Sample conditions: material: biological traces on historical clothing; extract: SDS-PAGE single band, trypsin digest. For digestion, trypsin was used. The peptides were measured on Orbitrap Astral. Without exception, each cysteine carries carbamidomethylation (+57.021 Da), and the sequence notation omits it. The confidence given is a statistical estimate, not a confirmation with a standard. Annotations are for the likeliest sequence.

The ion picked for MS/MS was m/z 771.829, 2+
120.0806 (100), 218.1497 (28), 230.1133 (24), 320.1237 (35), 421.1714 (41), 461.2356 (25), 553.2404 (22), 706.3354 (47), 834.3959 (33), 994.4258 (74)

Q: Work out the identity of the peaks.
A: 218.1497 -> y2, 461.2356 -> y4, 706.3354 -> y7, 834.3959 -> y8, 994.4258 -> y9, 320.1237 -> b3, 421.1714 -> b4, 230.1133 -> internal-TQ, 120.0806 -> F immonium

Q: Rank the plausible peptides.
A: GDFTQCQSSADQAK - very strong

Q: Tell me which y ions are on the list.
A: y2, y4, y7, y8 and y9.

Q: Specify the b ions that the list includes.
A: b3 and b4.